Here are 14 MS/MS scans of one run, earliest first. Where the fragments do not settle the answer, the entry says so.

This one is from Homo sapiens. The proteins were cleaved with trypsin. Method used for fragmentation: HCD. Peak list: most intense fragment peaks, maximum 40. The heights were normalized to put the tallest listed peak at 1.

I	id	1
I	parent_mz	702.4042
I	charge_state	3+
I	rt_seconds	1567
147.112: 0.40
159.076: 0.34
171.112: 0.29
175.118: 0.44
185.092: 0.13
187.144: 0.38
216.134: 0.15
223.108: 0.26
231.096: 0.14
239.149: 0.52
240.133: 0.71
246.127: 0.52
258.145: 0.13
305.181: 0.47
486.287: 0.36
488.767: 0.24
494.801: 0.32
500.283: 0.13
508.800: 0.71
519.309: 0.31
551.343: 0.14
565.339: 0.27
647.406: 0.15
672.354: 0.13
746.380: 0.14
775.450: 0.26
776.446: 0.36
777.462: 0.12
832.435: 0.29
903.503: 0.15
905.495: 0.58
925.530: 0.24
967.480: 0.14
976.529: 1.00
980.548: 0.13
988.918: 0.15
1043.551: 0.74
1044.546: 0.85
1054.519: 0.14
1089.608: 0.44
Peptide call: KQKKFDQLLAEEKTISAK
P(correct): 0.99
Alternatives: none found
Calculated monoisotopic mass: 2104.1892 Da
Protein's organism: Homo sapiens
Precursor neutral mass: 2104.191 Da
Ions assigned: {"147.112": "y1", "159.076": "int. SA", "239.149": "b2-H2O", "240.133": "b2-NH3", "258.145": "int. EK", "305.181": "y3", "488.767": "y9^2+", "500.283": "b8-NH3^2+", "508.800": "b8^2+", "519.309": "y5", "565.339": "b9^2+", "647.406": "y6", "775.450": "b6", "776.446": "y7", "903.503": "b7", "905.495": "y8", "976.529": "y9", "980.548": "y17-NH3^2+", "1089.608": "y10"}

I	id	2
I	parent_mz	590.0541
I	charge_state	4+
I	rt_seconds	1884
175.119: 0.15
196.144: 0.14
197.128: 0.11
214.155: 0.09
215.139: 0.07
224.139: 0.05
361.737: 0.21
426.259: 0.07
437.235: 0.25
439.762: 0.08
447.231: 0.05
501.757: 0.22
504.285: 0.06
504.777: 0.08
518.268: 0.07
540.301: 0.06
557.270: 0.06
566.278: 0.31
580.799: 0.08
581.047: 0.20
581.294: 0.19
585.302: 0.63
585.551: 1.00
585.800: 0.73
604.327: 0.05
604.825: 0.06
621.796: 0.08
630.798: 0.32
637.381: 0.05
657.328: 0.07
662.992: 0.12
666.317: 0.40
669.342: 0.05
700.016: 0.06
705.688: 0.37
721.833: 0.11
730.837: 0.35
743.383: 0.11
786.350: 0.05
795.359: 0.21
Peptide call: QLKRQLEEAEEEAQRANASR isolated at M+1
P(correct): 0.90
Alternatives: none found
Calculated monoisotopic mass: 2355.1891 Da
Protein's organism: Homo sapiens
Precursor neutral mass: 2356.187 Da (M+1 peak)
Ions assigned: {"175.119": "y1", "214.155": "a2", "224.139": "b2-H2O", "437.235": "y8^2+", "439.762": "b7-H2O^2+", "447.231": "y4", "501.757": "y9^2+", "504.285": "b8-H2O^2+", "504.777": "b8-NH3^2+", "518.268": "y5", "557.270": "y10-H2O^2+", "566.278": "y10^2+", "585.302": "parent-H2O^4+", "585.551": "parent-NH3^4+", "585.800": "parent-NH3^4+ M+1", "604.327": "b10-H2O^2+", "604.825": "b10-H2O^2+ M+1", "621.796": "y11-H2O^2+", "630.798": "y11^2+", "637.381": "b5-NH3", "662.992": "y17^3+", "666.317": "y12^2+", "669.342": "b11-NH3^2+", "705.688": "y18^3+", "721.833": "y13-H2O^2+", "730.837": "y13^2+", "743.383": "y19^3+", "786.350": "y14-H2O^2+", "795.359": "y14^2+"}

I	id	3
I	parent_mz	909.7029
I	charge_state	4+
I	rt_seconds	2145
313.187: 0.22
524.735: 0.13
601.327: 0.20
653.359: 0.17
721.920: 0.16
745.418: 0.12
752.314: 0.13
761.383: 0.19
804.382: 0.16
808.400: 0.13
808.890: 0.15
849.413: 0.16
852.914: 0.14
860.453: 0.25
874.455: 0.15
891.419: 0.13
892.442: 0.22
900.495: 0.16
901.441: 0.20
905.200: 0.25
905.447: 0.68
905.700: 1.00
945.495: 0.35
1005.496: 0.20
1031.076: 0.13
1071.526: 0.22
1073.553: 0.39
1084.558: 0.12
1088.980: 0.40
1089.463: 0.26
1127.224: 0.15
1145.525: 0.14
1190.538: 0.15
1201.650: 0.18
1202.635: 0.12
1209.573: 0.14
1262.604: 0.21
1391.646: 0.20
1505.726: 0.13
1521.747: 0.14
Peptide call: QQEEKIEKMRAEDGENYDIKKQAEILQESR
P(correct): 0.90
Alternatives: none found
Calculated monoisotopic mass: 3634.7897 Da
Protein's organism: Homo sapiens
Precursor neutral mass: 3634.782 Da
Ions assigned: {"601.327": "y10^2+", "721.920": "y12^2+", "745.418": "y6", "874.455": "y7", "905.200": "parent-H2O^4+", "905.447": "parent-NH3^4+", "905.700": "parent-NH3^4+ M+1", "945.495": "y8", "1073.553": "y9", "1088.980": "b18-NH3^2+", "1127.224": "y28^3+", "1145.525": "b19-NH3^2+", "1201.650": "y10", "1209.573": "b20-NH3^2+"}

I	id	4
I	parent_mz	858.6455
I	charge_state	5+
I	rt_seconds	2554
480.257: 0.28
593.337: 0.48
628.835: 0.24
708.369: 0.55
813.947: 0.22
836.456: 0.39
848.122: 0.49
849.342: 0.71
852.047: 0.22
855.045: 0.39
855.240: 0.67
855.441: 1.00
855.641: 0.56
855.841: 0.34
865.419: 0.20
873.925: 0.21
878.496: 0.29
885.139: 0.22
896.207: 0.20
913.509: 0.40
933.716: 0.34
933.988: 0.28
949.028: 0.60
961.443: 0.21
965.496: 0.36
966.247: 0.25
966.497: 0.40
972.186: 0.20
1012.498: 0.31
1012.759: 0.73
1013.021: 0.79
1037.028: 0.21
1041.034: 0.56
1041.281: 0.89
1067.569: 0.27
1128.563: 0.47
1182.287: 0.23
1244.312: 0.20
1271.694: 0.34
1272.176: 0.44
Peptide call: KLGEMWSEQSAKDKQPYEQKAAKLKEKYEKDIAAYR isolated at M+1
P(correct): 0.75
Alternatives: KLGEMWSEQSAKDKQPYEQ(+0.98)KAAKLKEKYEKDIAAYR (0.15)
Protein's organism: Homo sapiens
Precursor neutral mass: 4288.191 Da (M+1 peak)
Ions assigned (first sequence): {"480.257": "y4", "593.337": "y5", "628.835": "y10^2+", "708.369": "y6", "813.947": "y13^2+", "836.456": "y7", "848.122": "y21^3+", "855.045": "parent-NH3^5+", "855.240": "parent-NH3^5+ M+1", "855.441": "parent-NH3^5+ M+2", "855.641": "parent-NH3^5+ M+3", "865.419": "b15-NH3^2+", "873.925": "b15^2+", "913.509": "y15^2+", "949.028": "y16^2+", "961.443": "b8", "965.496": "y8", "966.497": "y8 M+1", "1128.563": "y9", "1271.694": "y21^2+"}

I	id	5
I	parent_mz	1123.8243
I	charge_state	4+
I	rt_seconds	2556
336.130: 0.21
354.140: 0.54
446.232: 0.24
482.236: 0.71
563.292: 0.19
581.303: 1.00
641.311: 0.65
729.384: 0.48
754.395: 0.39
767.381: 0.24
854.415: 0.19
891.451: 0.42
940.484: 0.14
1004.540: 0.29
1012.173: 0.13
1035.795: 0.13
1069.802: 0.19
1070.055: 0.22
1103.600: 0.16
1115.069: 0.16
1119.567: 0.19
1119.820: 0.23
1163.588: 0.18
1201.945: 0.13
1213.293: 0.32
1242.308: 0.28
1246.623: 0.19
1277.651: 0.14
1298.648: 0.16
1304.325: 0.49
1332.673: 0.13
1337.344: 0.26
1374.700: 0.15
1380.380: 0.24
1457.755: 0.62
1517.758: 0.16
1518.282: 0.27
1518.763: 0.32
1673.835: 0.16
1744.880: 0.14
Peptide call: SEHKVWSPLVTEEGKRHPYKMNLASEPQEVLHIGSAHNR isolated at M+1
P(correct): 0.65
Alternatives: SEHKVWSPLVTEEGKRHPYKMN(+0.98)LASEPQEVLHIGSAHNR (0.20)
Protein's organism: Homo sapiens
Precursor neutral mass: 4491.268 Da (M+1 peak)
Ions assigned (first sequence): {"336.130": "b3-H2O", "354.140": "b3", "446.232": "y8^2+", "482.236": "b4", "563.292": "b5-H2O", "581.303": "b5", "641.311": "y6", "729.384": "y13^2+", "754.395": "y7", "767.381": "b6", "854.415": "b7", "891.451": "y8", "1004.540": "y9", "1012.173": "b26^3+", "1103.600": "y10", "1213.293": "y32^3+", "1242.308": "y33^3+", "1246.623": "b32^3+", "1304.325": "y34^3+", "1337.344": "y35^3+", "1457.755": "y13", "1517.758": "b26^2+", "1673.835": "y15", "1744.880": "y16"}

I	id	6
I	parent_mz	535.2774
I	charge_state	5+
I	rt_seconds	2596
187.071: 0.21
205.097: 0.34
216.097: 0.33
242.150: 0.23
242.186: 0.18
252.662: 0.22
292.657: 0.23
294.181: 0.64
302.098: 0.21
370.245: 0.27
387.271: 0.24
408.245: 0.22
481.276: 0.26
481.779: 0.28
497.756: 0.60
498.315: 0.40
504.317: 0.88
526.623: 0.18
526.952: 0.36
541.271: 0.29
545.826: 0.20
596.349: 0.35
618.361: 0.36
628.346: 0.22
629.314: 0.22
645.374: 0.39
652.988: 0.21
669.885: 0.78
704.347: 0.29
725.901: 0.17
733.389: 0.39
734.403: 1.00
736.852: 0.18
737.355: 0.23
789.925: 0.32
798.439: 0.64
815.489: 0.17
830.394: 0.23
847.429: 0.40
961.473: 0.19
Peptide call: KQIQFADDMQEFTKFPTKTGRR
P(correct): 0.90
Alternatives: none found
Calculated monoisotopic mass: 2671.3541 Da
Protein's organism: Homo sapiens
Precursor neutral mass: 2671.351 Da
Ions assigned: {"187.071": "int. AD", "242.150": "int. QI", "302.098": "int. ADD", "370.245": "b3", "408.245": "y7^2+", "481.276": "b4-NH3", "481.779": "y8^2+", "545.826": "y9^2+", "596.349": "y10^2+", "628.346": "b5-NH3", "645.374": "b5", "652.988": "y16^3+", "669.885": "y11^2+", "725.901": "y12-NH3^2+", "734.403": "y12^2+", "789.925": "y13-NH3^2+", "798.439": "y13^2+", "815.489": "y7"}

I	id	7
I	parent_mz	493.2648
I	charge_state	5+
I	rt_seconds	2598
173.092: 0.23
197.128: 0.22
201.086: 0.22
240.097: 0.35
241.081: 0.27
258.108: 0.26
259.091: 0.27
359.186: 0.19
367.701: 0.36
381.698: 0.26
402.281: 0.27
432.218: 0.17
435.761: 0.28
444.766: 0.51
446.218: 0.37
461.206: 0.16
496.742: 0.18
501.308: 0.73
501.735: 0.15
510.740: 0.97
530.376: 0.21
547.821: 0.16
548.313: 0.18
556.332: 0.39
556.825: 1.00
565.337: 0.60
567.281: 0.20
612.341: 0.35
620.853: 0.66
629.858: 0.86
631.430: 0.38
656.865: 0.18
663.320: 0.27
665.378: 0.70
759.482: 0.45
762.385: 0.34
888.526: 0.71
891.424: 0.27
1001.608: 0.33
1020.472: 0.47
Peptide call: (-17.03)-QKHSQAVEELAEQLEQTKRVK
P(correct): 0.99
Alternatives: none found
Calculated monoisotopic mass: 2461.2925 Da
Protein's organism: Homo sapiens
Precursor neutral mass: 2461.288 Da
Ions assigned: {"173.092": "int. AE-CO", "201.086": "int. AE", "240.097": "int. EQ-H2O", "241.081": "int. EE-H2O", "258.108": "int. EQ", "259.091": "int. EE", "359.186": "b3-H2O", "381.698": "b7^2+", "402.281": "y3", "435.761": "y7-H2O^2+", "444.766": "y7^2+", "446.218": "b8^2+", "501.308": "y8^2+", "501.735": "b9-H2O^2+", "510.740": "b9^2+", "530.376": "y4", "556.332": "y9-H2O^2+", "556.825": "y9-NH3^2+", "565.337": "y9^2+", "567.281": "b10^2+", "620.853": "y10-H2O^2+", "629.858": "y10^2+", "656.865": "y11-NH3^2+", "663.320": "b6", "665.378": "y11^2+", "759.482": "y6", "762.385": "b7", "888.526": "y7", "891.424": "b8", "1001.608": "y8", "1020.472": "b9"}

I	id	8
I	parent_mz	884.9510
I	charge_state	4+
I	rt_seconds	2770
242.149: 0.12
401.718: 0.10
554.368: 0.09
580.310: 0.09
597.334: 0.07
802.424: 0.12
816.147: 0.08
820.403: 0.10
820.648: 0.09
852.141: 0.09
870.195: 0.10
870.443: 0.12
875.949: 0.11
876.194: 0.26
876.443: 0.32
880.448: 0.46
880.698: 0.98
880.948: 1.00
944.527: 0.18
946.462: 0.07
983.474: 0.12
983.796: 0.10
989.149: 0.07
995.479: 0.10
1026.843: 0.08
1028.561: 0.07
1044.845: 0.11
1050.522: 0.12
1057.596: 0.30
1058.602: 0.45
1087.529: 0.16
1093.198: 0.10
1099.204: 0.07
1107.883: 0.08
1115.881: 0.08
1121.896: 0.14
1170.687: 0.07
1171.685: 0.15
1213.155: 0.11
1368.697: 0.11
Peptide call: KIQALQQQADEAEDRAQGLQRELDGERERR
P(correct): 0.60
Alternatives: none found
Precursor neutral mass: 3535.775 Da
Ions assigned: {"401.718": "y6^2+", "554.368": "b5", "802.424": "y6", "880.448": "parent-H2O^4+", "880.698": "parent-NH3^4+", "880.948": "parent-NH3^4+ M+1", "1099.204": "y28^3+"}

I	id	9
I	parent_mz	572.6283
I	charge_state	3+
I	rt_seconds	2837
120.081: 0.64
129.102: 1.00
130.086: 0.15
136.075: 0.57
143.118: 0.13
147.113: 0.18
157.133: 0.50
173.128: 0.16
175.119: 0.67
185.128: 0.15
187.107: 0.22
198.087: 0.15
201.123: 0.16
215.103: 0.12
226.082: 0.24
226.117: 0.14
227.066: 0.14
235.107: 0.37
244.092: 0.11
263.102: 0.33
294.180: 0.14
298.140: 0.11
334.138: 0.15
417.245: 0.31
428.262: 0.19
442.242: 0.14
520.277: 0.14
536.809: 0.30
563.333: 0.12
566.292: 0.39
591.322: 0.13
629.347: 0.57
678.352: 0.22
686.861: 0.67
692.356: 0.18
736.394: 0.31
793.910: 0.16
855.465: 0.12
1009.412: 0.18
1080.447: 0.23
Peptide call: QDVDNASLARLDLER isolated at M+1
P(correct): 0.90
Alternatives: none found
Calculated monoisotopic mass: 1713.8646 Da
Protein's organism: Homo sapiens
Precursor neutral mass: 1714.863 Da (M+1 peak)
Ions assigned: {"175.119": "y1", "226.082": "b2-H2O", "227.066": "b2-NH3", "244.092": "b2", "417.245": "y3", "428.262": "int. SLAR", "536.809": "y9^2+", "566.292": "parent-H2O^3+", "629.347": "y11^2+", "678.352": "y12-NH3^2+", "686.861": "y12^2+", "736.394": "y13^2+", "793.910": "y14^2+", "855.465": "y7-NH3"}

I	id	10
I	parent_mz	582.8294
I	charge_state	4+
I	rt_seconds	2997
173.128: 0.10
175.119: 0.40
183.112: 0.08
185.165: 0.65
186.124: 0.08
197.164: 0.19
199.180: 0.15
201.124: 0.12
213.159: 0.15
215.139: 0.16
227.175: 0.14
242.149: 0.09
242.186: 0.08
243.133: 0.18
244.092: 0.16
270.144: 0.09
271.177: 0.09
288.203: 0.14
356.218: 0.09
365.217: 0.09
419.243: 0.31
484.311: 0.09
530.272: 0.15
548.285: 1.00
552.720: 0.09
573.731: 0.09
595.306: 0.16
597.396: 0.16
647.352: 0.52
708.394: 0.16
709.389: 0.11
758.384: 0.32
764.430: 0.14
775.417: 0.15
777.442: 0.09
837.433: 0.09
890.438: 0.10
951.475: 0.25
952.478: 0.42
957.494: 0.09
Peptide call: KLIELQAGKKSLEDQVEMLR
P(correct): 0.99
Alternatives: none found
Calculated monoisotopic mass: 2327.2883 Da
Protein's organism: Homo sapiens
Precursor neutral mass: 2327.288 Da
Ions assigned: {"173.128": "int. SL-CO", "175.119": "y1", "183.112": "int. SL-H2O", "186.124": "int. GK", "199.180": "int. LI-CO", "201.124": "int. SL", "215.139": "int. IE-CO", "227.175": "int. LI", "242.149": "int. LQ", "242.186": "b2", "243.133": "int. IE", "244.092": "int. DQ", "271.177": "y2-NH3", "288.203": "y2", "356.218": "int. LIE", "419.243": "y3", "484.311": "b4", "530.272": "y4-H2O", "548.285": "y4", "597.396": "b5", "647.352": "y5", "758.384": "y6-NH3", "775.417": "y6", "777.442": "b14^2+", "890.438": "y7"}

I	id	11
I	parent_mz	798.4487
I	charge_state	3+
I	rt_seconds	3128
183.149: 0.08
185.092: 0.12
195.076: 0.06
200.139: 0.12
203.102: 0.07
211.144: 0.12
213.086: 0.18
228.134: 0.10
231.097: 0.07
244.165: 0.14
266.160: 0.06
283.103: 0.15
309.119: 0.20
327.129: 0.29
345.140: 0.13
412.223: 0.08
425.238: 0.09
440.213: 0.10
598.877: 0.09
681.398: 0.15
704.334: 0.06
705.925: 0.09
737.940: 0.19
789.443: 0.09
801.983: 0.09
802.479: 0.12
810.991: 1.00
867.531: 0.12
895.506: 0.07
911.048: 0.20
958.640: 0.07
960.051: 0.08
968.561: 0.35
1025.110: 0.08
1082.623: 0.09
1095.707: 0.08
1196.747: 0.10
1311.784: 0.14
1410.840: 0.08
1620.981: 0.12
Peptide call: ETNLDSLPLVDTHSKRTLLIK
P(correct): 0.99
Alternatives: none found
Calculated monoisotopic mass: 2392.3326 Da
Protein's organism: Homo sapiens
Precursor neutral mass: 2392.324 Da
Ions assigned: {"183.149": "int. LP-CO", "200.139": "int. NL-CO", "203.102": "a2", "211.144": "int. LP", "213.086": "b2-H2O", "228.134": "int. NL", "231.097": "b2", "327.129": "b3-H2O", "345.140": "b3", "425.238": "int. PLVD", "440.213": "b4-H2O", "598.877": "y10^2+", "705.925": "y12^2+", "801.983": "y14-H2O^2+", "802.479": "y14-NH3^2+", "810.991": "y14^2+", "867.531": "y15^2+", "911.048": "y16^2+", "958.640": "y8", "960.051": "y17-NH3^2+", "968.561": "y17^2+", "1025.110": "y18^2+", "1095.707": "y9", "1196.747": "y10", "1311.784": "y11", "1410.840": "y12", "1620.981": "y14"}

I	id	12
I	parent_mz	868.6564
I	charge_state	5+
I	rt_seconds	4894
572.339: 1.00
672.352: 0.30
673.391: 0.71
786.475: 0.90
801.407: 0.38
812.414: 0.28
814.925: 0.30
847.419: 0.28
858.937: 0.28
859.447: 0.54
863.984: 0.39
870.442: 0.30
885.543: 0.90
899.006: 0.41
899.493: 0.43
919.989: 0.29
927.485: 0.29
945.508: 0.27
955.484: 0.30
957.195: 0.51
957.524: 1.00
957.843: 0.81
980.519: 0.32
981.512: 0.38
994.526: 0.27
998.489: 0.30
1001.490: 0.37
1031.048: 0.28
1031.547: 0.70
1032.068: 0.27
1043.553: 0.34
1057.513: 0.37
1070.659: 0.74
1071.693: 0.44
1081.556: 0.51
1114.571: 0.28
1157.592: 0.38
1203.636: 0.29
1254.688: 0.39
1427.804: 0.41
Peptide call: WSGPLSLQEVDEQPQHPLHVTYAGAAVDELGKVLTPTQVK isolated at M+1
P(correct): 0.85
Alternatives: none found
Calculated monoisotopic mass: 4337.2332 Da
Protein's organism: Homo sapiens
Precursor neutral mass: 4338.246 Da (M+1 peak)
Ions assigned: {"572.339": "y5", "673.391": "y6", "786.475": "y7", "885.543": "y8", "899.006": "y18^2+", "957.195": "y27^3+", "957.524": "y27^3+ M+1", "998.489": "b9", "1031.048": "y20^2+", "1031.547": "y20^2+ M+1", "1070.659": "y10", "1427.804": "y13"}

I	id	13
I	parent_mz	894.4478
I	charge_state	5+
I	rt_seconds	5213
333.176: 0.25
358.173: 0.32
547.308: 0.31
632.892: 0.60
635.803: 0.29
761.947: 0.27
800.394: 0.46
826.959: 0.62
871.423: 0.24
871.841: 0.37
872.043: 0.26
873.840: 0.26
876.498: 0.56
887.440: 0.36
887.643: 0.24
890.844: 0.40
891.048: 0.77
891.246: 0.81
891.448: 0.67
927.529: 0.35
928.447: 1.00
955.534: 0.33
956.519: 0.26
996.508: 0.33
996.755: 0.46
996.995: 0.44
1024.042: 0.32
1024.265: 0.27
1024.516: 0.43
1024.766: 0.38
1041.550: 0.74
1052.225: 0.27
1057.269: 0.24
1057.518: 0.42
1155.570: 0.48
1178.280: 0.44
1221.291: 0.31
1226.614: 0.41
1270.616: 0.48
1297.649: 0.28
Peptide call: NKDQGTYEDYVEGLRVFDKEGN(+0.98)GTVMGAEIRHVLVTLGEK
P(correct): 0.80
Alternatives: NKDQGTYEDYVEGLRVFDKEGNGTVMGAEIRHVLVTLGEK isolated at M+1 (0.05)
Protein's organism: Homo sapiens
Precursor neutral mass: 4467.203 Da
Ions assigned (first sequence): {"333.176": "y3", "358.173": "b3", "547.308": "y5", "632.892": "y11^2+", "826.959": "y15^2+", "876.498": "y16^2+", "890.844": "parent-H2O^5+", "891.048": "parent-NH3^5+", "891.246": "parent-NH3^5+ M+1", "891.448": "parent-NH3^5+ M+2", "955.534": "y18^2+", "1041.550": "y20^2+", "1178.280": "y32^3+", "1221.291": "y33^3+"}

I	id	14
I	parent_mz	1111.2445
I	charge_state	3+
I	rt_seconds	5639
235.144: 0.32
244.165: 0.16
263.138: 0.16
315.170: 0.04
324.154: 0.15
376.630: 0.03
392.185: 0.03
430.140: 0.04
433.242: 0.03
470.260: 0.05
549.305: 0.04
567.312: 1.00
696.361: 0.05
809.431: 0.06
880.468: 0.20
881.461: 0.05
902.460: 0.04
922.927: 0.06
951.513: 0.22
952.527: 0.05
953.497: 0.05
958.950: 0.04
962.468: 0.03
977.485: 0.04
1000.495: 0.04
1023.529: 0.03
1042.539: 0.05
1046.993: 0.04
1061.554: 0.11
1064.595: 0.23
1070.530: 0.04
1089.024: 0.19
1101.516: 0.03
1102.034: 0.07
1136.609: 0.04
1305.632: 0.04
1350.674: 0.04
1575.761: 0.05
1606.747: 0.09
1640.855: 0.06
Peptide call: YVEC(+57.02)SALTQKGLKNVFDEAILAALEPPEPK isolated at M+1
P(correct): 0.85
Alternatives: none found
Calculated monoisotopic mass: 3329.7217 Da
Protein's organism: Homo sapiens
Precursor neutral mass: 3330.712 Da (M+1 peak)
Ions assigned: {"235.144": "a2", "244.165": "y2", "263.138": "b2", "324.154": "int. EPP", "392.185": "b3", "470.260": "y4", "549.305": "y5-H2O", "567.312": "y5", "696.361": "y6", "809.431": "y7", "880.468": "y8", "951.513": "y9", "977.485": "b17^2+", "1023.529": "y28^3+", "1064.595": "y10", "1350.674": "b12", "1575.761": "b14-NH3"}